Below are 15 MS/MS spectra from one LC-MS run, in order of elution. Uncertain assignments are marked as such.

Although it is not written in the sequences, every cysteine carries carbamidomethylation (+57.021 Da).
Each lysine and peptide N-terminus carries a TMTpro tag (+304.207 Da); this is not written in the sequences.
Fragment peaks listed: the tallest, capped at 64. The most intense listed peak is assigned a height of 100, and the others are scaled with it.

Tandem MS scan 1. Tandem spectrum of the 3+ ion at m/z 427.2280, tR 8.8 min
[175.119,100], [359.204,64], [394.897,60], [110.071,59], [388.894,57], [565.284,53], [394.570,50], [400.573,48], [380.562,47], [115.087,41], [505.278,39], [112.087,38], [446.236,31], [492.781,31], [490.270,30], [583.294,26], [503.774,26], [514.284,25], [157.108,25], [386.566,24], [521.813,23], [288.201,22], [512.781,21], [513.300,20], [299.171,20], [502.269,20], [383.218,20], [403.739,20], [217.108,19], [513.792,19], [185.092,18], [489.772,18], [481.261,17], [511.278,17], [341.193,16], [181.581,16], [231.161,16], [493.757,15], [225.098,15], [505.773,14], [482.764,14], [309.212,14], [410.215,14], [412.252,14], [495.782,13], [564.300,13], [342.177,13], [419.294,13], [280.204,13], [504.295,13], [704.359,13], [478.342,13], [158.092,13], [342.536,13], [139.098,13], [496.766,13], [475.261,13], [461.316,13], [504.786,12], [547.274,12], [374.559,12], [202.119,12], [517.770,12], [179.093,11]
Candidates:
#1 RRHS(ph)PSR [highly likely, 90%]
Modifications: phosphorylation on S4
Explained intensity: 32%
Cleavages seen: 4 of 6
From protein: Serine/arginine repetitive matrix protein 1 (SRRM1, Q8IYB3)
Explained peaks:
175.119,y1
359.204,y3
110.071,immonium H
565.284,y5-98
394.570,p-98^3
112.087,immonium R-17
157.108,y1-18
341.193,y3-18
231.161,b1^2
309.212,b2^2
412.252,b4-98^2
342.177,y3-17
504.295,b6-98^2
158.092,y1-17
461.316,b1

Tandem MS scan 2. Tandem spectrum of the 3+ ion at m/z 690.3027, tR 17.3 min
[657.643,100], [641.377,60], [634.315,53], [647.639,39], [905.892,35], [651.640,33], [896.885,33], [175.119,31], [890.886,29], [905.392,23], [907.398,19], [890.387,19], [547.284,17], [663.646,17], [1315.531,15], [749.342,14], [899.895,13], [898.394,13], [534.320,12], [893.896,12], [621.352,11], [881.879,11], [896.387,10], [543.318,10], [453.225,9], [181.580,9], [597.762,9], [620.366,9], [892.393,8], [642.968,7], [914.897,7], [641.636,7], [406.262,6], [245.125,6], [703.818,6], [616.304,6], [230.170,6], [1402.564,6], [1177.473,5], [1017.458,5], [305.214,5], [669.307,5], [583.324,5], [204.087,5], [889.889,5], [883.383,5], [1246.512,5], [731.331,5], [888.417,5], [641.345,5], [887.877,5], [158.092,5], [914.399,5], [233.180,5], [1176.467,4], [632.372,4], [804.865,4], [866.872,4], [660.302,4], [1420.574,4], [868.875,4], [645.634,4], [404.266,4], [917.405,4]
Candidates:
#1 TQSSS(ph)CERDSPSTSR [about even, 50%]
#2 TQSS(ph)SCERDSPSTSR [about even, 45%]
From protein: Peripheral plasma membrane protein CASK (CASK, O14936)
Explained peaks under the best match:
657.643,p-98^3
634.315,y6
175.119,y1
547.284,y5
749.342,y7
534.320,b2
621.352,b3
453.225,y8^2
597.762,y10^2
406.262,b1
245.125,y2-17
616.304,y6-18
1017.458,y9-17
305.214,intact tag
669.307,b9-98^2
731.331,y7-18
888.417,y8-17
158.092,y1-17
804.865,b12-98^2

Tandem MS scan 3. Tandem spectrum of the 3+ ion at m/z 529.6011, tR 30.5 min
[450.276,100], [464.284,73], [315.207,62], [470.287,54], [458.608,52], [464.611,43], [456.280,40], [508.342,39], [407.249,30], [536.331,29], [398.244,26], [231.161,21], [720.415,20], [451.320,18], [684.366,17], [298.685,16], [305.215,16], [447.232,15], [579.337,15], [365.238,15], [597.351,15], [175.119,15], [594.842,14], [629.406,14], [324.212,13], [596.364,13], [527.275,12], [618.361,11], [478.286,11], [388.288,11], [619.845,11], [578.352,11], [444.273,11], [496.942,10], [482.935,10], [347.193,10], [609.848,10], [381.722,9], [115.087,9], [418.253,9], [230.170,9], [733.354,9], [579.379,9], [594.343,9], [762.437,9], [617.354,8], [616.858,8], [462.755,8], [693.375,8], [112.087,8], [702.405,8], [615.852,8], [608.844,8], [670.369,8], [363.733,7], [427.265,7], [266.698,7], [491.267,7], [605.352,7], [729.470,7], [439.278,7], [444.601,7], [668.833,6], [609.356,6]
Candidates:
#1 RVS(ph)PS(ph)PPRAR [almost certain, 99%]
Modifications: phosphorylation on S3 and phosphorylation on S5
Explained intensity: 21%
Cleavages seen: 3 of 9
From protein: Zinc finger protein 318 (ZNF318, Q5VUA4)
Explained peaks:
315.207,b3-98^2
231.161,b1^2
298.685,y5^2
305.215,intact tag
447.232,b5-98^2
579.337,y5-17
175.119,y1
629.406,b3-98
596.364,y5
496.942,p-98^3
381.722,y7-98^2
762.437,y7-98
112.087,immonium R-17
363.733,b4-98^2

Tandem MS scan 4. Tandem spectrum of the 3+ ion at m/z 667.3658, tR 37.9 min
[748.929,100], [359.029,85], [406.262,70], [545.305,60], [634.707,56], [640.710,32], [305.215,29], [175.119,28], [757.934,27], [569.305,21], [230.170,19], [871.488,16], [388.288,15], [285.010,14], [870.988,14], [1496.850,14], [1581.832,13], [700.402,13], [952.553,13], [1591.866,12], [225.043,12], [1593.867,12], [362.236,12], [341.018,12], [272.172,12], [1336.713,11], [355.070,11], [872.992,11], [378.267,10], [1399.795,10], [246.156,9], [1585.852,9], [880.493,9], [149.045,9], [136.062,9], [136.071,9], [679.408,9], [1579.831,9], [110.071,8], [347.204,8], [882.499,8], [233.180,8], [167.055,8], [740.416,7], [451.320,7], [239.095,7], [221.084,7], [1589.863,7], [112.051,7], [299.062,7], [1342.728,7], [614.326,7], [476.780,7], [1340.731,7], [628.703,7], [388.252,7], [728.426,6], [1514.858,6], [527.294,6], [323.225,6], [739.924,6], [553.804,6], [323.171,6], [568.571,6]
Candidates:
#1 TPPQQKS(ph)PTTAR [almost certain, 99%]
Modifications: phosphorylation on S7
Explained intensity: 43%
Cleavages seen: 6 of 11
From protein: DENN domain-containing protein 5B (DENND5B, Q6ZUT9)
Explained peaks:
748.929,y11-98^2
406.262,b1
545.305,y5
634.707,p-98^3
305.215,intact tag
175.119,y1
1496.850,y11-98
700.402,y10-98^2
378.267,a1
1399.795,y10-98
246.156,y2
679.408,b7-98^2
347.204,y3
614.326,y6-98
728.426,b4
527.294,y5-18
323.171,PPQ internal

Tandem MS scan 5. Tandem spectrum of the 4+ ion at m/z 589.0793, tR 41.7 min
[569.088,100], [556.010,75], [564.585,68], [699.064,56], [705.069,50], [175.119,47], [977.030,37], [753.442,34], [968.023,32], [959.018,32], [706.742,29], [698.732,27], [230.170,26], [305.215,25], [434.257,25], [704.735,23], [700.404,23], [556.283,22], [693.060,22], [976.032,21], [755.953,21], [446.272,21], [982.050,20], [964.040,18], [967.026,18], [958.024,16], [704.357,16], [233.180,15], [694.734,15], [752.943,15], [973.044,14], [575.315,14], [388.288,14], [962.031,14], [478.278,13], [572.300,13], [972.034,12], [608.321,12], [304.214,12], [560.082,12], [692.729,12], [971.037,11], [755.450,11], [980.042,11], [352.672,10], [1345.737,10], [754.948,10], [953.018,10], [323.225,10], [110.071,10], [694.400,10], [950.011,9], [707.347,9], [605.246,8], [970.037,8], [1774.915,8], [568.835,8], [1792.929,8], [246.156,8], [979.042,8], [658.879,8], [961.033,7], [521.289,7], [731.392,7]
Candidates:
#1 ESS(ph)PKKEETVAR [almost certain, 98%]
Modifications: phosphorylation on S3
Explained intensity: 24%
Cleavages seen: 9 of 11
From protein: Male-specific lethal 1 homolog (MSL1, Q68DK7)
Explained peaks:
556.010,y9^3
564.585,p-98^4
175.119,y1
305.215,intact tag
434.257,b1
446.272,y4
704.357,y6
575.315,y5
568.835,y7^2
246.156,y2
521.289,b2

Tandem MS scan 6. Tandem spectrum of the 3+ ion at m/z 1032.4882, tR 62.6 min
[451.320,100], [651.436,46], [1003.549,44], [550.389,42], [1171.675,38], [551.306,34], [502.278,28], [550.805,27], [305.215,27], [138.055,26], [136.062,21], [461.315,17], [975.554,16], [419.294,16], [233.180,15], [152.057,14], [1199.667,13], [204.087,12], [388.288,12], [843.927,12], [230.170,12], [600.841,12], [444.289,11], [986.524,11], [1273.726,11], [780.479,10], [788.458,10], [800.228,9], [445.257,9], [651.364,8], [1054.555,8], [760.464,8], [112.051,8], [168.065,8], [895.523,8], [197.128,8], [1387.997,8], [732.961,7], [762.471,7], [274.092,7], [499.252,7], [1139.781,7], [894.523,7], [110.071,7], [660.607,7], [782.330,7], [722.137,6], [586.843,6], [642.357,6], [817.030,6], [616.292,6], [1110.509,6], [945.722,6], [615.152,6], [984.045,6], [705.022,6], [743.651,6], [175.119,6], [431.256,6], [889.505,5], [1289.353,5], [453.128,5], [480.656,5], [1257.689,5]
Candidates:
#1 RPTETNPVTSNS(ph)DEECNETVK [about even, 45%]
#2 RPTETNPVTS(ph)NSDEECNETVK [about even, 40%]
#3 RPTETNPVT(ph)SNSDEECNETVK [less likely, 15%]
From protein: Transcriptional regulator ATRX (ATRX, P46100)
Explained peaks under the best match:
451.320,y1
651.436,y3
1003.549,b6
550.389,y2
1171.675,a8
551.306,b7^2 iso1
502.278,b6^2
550.805,b7^2
305.215,intact tag
461.315,b1
975.554,a6
1199.667,b8
986.524,b6-17
780.479,y4
788.458,b4
445.257,b5^2
1054.555,y6
760.464,a4
895.523,y5 iso1
197.128,PV internal
762.471,y4-18
499.252,PVTSN internal
894.523,y5
889.505,b5

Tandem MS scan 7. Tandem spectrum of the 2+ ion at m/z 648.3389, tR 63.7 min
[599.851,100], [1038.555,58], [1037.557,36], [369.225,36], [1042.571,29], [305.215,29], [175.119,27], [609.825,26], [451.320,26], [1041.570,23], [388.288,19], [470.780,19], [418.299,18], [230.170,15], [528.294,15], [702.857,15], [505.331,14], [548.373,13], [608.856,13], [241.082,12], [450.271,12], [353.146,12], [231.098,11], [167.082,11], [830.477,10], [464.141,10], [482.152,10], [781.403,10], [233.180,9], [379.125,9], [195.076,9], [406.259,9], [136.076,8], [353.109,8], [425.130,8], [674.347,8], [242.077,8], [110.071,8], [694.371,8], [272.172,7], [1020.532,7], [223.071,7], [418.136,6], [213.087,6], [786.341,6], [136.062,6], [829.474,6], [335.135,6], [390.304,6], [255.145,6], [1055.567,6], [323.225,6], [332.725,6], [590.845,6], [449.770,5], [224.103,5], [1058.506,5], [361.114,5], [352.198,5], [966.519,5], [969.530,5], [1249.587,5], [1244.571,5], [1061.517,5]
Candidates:
#1 LSPS(ph)ASPPR [more likely than not, 65%]
#2 LSPSAS(ph)PPR [less likely, 25%]
From protein: Serine/arginine repetitive matrix protein 1 (SRRM1, Q8IYB3)
Explained peaks under the best match:
369.225,y3
305.215,intact tag
175.119,y1
418.299,b1
505.331,b2
272.172,y2
829.474,b6-98
390.304,a1
255.145,y2-17
352.198,y3-17

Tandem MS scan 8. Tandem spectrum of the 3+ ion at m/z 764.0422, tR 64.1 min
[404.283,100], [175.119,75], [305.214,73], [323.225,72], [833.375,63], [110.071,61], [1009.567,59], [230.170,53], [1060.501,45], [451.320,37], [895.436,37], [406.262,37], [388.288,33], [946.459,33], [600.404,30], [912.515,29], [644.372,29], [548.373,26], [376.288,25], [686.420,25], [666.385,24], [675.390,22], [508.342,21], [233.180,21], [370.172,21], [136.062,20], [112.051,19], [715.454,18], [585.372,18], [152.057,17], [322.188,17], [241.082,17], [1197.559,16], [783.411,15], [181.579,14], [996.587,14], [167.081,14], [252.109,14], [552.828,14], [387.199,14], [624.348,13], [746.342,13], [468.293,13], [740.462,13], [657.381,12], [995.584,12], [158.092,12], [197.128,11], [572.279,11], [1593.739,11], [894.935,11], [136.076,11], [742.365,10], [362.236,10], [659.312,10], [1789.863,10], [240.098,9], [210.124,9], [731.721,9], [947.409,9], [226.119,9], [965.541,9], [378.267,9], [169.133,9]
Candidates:
#1 VPVAS(ph)PSAHNISSSGGAPDR [highly likely, 95%]
Modifications: phosphorylation on S5
Explained intensity: 43%
Cleavages seen: 11 of 19
From protein: Serine/threonine-protein kinase MARK2 (MARK2, Q7KZI7)
Explained peaks:
404.283,b1
175.119,y1
305.214,intact tag
833.375,y9
110.071,immonium H
1060.501,y11
946.459,y10
600.404,b3
376.288,a1
370.172,y3-17
1197.559,y12
996.587,b8-98 iso1
387.199,y3
746.342,y8
740.462,b5-98
995.584,b8-98
158.092,y1-17
572.279,y6
894.935,y19-98^2
659.312,y7
226.119,GAP internal

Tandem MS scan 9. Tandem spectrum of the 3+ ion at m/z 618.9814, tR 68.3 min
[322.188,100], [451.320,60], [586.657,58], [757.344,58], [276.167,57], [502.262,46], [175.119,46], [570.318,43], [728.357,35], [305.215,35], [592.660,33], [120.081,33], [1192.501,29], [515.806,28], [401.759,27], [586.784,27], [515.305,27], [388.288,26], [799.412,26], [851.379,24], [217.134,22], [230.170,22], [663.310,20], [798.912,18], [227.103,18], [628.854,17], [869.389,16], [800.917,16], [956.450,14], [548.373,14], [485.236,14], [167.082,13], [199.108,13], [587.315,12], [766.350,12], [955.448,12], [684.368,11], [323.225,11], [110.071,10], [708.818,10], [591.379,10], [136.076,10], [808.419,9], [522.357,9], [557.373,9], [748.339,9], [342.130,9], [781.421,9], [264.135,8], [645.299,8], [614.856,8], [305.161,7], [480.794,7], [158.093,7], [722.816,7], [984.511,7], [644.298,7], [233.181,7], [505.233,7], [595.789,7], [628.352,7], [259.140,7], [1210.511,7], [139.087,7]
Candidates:
#1 LRLDTGS(ph)PEPETR [almost certain, 98%]
Modifications: phosphorylation on S7
Explained intensity: 28%
Cleavages seen: 6 of 12
From protein: Little elongation complex subunit 1 (ICE1, Q9Y2F5)
Explained peaks:
276.167,y2
502.262,y4
175.119,y1
728.357,y6
305.215,intact tag
515.806,b7-98^2 iso1
401.759,b4^2
515.305,b7-98^2
485.236,y4-17
955.448,y9-98
557.373,b2-17
480.794,b6^2
158.093,y1-17
628.352,b9-98^2
259.140,y2-17

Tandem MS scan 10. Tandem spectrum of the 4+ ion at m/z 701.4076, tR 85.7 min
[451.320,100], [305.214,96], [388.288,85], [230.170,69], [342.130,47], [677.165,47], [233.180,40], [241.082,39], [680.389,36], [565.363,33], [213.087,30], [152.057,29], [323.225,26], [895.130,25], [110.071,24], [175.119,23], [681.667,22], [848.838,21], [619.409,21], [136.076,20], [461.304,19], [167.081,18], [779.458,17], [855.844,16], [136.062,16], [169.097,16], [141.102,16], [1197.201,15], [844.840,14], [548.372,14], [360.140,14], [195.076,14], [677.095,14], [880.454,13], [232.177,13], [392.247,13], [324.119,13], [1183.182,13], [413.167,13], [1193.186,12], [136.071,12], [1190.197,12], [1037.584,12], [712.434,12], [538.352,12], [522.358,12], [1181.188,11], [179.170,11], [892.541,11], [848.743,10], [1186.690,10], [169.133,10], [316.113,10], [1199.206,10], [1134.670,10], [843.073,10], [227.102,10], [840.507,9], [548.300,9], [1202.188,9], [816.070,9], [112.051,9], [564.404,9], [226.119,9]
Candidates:
#1 SS(ph)STKGKLELVDNK [about even, 50%]
#2 SSS(ph)TKGKLELVDNK [about even, 40%]
#3 SSST(ph)KGKLELVDNK [less likely, 5%]
From protein: Serine/threonine-protein kinase PRP4 homolog (PRP4K, Q13523)
Explained peaks under the best match:
451.320,y1
305.214,intact tag
680.389,y3
565.363,y2
779.458,y4
392.247,b1
892.541,y5
1134.670,y7
548.300,b3-98

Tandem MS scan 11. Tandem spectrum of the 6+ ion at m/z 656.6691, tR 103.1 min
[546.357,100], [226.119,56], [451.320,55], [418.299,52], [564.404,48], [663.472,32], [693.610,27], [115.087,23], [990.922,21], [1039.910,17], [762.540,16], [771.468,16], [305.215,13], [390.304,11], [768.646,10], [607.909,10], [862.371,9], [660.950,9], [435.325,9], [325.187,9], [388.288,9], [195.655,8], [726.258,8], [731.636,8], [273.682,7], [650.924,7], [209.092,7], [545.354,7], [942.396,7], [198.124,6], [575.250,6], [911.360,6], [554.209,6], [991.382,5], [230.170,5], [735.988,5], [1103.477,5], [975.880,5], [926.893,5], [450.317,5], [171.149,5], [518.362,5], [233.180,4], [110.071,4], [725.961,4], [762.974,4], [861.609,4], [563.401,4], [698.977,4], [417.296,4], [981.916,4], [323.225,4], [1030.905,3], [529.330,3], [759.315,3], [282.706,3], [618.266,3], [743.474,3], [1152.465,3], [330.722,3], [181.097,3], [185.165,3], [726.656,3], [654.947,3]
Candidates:
#1 IQPQPPDEDGDHS(ph)DKEDEQPQVVVLK [highly likely, 90%]
Modifications: phosphorylation on S13
Explained intensity: 59%
Cleavages seen: 8 of 25
From protein: Uncharacterized protein KIAA1143 (KIAA1143, Q96AT1)
Explained peaks:
546.357,b2
226.119,QP internal
451.320,y1
418.299,b1
564.404,y2
663.472,y3
762.540,y4
771.468,b4
305.215,intact tag
390.304,a1
325.187,PQV internal
198.124,QP-28 internal
554.209,PPDED internal
518.362,a2
110.071,immonium H
861.609,y5
529.330,b2-17
282.706,y2^2
743.474,a4

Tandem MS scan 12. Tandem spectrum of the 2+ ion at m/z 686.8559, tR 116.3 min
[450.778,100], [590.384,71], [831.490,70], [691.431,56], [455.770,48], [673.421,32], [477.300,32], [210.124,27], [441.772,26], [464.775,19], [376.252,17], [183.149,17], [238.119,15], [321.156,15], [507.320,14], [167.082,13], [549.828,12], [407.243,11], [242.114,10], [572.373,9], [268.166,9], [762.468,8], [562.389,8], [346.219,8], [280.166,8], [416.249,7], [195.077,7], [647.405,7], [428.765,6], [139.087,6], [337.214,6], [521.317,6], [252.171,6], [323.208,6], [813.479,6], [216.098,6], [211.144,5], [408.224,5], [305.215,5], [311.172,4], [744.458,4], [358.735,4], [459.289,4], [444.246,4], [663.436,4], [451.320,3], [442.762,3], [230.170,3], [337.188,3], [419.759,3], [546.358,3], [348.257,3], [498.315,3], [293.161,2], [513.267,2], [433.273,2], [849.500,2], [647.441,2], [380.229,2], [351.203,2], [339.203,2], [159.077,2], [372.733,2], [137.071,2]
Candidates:
#1 ATLTAS(ph)PLGAS [almost certain, 99%]
Modifications: phosphorylation on S6
Explained intensity: 46%
Cleavages seen: 6 of 10
From protein: Chromatin assembly factor 1 subunit A (CHAF1A, Q13111)
Explained peaks:
590.384,b3
831.490,b6-98
691.431,b4
673.421,b4-18
477.300,b2
376.252,b1
183.149,PL-28 internal
572.373,b3-18
268.166,PLG internal
762.468,b5
562.389,a3
216.098,y3-18
211.144,PL internal
305.215,intact tag
744.458,b5-18
459.289,b2-18
444.246,y5
663.436,a4
348.257,a1
513.267,y6-98
339.203,PLGA internal
159.077,y2-18

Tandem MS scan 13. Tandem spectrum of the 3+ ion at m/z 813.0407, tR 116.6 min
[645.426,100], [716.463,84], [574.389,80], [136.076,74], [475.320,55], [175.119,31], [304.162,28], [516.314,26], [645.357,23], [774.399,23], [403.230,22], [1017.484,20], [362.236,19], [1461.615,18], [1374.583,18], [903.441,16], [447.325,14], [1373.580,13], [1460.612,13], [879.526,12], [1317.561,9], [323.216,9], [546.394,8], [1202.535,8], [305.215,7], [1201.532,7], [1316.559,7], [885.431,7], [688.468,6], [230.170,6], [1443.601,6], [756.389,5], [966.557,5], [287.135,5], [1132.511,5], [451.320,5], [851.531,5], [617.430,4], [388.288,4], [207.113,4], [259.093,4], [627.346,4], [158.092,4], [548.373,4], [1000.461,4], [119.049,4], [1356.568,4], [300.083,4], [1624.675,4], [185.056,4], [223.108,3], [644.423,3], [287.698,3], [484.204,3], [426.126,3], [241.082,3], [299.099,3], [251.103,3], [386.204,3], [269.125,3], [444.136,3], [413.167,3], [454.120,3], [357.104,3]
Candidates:
#1 GLVAAYSGDS(ph)DNEEELVER [almost certain, 99%]
Modifications: phosphorylation on S10
Explained intensity: 90%
Cleavages seen: 16 of 18
From protein: RNA-binding protein 5 (RBM5, P52756)
Explained peaks:
645.426,b4
716.463,b5
574.389,b3
136.076,immonium Y
475.320,b2
175.119,y1
304.162,y2
516.314,y4
645.357,y5
774.399,y6
403.230,y3
1017.484,y8
362.236,b1
1461.615,y13-98 iso1
1374.583,y12-98 iso1
903.441,y7
447.325,a2
1373.580,y12-98
1460.612,y13-98
879.526,b6
1317.561,y11-98 iso1
546.394,a3
1202.535,y10-98 iso1
305.215,intact tag
1201.532,y10-98
1316.559,y11-98
885.431,y7-18
688.468,a5
756.389,y6-18
966.557,b7
287.135,y2-17
1132.511,y9
851.531,a6
617.430,a4
259.093,EE internal
627.346,y5-18
158.092,y1-17
1000.461,y8-17
223.108,YS-28 internal
241.082,EE-18 internal
251.103,YS internal
386.204,y3-17

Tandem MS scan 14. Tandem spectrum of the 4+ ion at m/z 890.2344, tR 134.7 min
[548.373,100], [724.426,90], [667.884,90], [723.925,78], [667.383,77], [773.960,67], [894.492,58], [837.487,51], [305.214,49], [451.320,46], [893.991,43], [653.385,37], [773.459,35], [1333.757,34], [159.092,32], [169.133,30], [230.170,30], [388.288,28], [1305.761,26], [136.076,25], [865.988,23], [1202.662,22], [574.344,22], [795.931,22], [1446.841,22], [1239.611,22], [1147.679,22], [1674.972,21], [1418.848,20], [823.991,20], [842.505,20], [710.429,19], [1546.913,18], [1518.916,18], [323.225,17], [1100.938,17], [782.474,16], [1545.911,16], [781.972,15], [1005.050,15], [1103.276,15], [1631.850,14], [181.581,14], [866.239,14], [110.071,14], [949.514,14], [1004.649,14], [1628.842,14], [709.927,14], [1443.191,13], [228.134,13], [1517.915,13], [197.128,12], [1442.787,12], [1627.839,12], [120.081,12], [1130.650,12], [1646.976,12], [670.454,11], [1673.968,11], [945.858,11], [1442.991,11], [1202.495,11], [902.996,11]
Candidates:
#1 LIRPEYAWIVQPVSGAVYDRPGAS(ph)PK [highly likely, 90%]
Modifications: phosphorylation on S24
Explained intensity: 64%
Cleavages seen: 7 of 25
From protein: Nuclear pore complex protein Nup160 (NUP160, Q12769)
Explained peaks:
548.373,y2
724.426,b9^2 iso1
667.884,b8^2 iso1
723.925,b9^2
667.383,b8^2
894.492,y15-98^2 iso1
837.487,b11^2
305.214,intact tag
451.320,y1
893.991,y15-98^2
773.459,b10^2
1333.757,b8
159.092,immonium W
1305.761,a8
136.076,immonium Y
574.344,b7^2
795.931,y13-98^2
1446.841,b9
1147.679,b7
1674.972,b11 iso1
1418.848,a9
842.505,y6-98
1546.913,b10 iso1
1518.916,a10 iso1
1545.911,b10
228.134,GAV internal
1517.915,a10
1130.650,b7-17
670.454,b3-17
1673.968,b11

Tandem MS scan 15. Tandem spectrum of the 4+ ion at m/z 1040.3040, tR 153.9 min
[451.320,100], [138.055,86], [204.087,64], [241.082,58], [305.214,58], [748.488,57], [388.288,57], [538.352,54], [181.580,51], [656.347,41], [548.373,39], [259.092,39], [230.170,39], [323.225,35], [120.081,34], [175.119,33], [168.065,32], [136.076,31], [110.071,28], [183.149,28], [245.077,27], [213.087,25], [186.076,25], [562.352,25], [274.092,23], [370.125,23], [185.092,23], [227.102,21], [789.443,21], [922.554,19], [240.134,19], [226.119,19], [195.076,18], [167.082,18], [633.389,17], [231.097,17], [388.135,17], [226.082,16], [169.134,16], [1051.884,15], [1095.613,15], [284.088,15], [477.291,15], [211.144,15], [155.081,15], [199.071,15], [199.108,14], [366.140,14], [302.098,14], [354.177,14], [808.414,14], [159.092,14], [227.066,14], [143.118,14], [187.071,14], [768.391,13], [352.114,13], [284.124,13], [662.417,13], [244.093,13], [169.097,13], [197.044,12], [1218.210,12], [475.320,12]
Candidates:
#1 GISASS(ph)PLQTSLVRPAGLADFGPSSASSPLSSPLSK [about even, 40%]
#2 GISAS(ph)SPLQTSLVRPAGLADFGPSSASSPLSSPLSK [less likely, 20%]
#3 something unlisted [about even, 40%]
Explained peaks under the best match:
451.320,y1
305.214,intact tag
748.488,y4
538.352,y2
120.081,immonium F
562.352,b3
789.443,b6-98
922.554,y6
633.389,b4
475.320,b2

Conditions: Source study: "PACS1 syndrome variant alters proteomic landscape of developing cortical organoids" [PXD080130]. The sample was sourced from Homo sapiens. Organoids were sonicated and digested with trypsin on S-Traps, then labelled in five TMTpro 16-plexes with a pooled reference channel. Peptides were split for high-pH reverse-phase fractionation (8 fractions) and Fe-NTA phosphopeptide enrichment (5 fractions), then analysed on an Orbitrap Fusion Lumos. Digestion protease: trypsin. The instrument in this experiment was Orbitrap Fusion Lumos; ions were fragmented by HCD.